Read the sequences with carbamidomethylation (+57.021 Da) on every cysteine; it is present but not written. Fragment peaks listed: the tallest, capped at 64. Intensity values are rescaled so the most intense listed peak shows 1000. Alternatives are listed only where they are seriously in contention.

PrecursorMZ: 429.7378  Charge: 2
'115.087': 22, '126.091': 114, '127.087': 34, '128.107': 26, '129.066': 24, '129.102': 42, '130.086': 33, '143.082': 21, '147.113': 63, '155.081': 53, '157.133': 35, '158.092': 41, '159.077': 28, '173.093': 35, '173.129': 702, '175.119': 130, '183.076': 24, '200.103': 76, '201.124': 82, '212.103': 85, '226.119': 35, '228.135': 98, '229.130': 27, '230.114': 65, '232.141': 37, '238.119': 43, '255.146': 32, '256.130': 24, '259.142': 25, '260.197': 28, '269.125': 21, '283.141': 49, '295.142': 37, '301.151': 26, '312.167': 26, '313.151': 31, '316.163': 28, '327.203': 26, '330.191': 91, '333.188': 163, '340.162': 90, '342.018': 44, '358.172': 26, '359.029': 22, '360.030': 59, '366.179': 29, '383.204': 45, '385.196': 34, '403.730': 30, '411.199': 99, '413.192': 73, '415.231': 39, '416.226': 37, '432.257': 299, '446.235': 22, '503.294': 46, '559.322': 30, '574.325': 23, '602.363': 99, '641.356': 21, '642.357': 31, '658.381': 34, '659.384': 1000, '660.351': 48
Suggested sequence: EAVLVDGR
How sure: 0.90
Also possible: nothing close
Explained intensity: 7% | Cleavages seen: 4 of 7 | From protein: Methyltransferase (Rv3528c, I6YGE4) | Location: 58-65 | Taxon: Mycobacterium tuberculosis
Peak annotations:
175.119 → y1
232.141 → y2
446.235 → y4
559.322 → y5
158.092 → y1-NH3
641.356 → y6-NH3
183.076 → b2-H2O
173.093 → a2

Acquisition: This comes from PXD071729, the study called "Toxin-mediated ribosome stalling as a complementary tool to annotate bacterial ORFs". Species of origin: Mycobacterium tuberculosis H37Rv. Protease for the digest: trypsin. The mass spectrometer used for acquisition was Orbitrap Eclipse.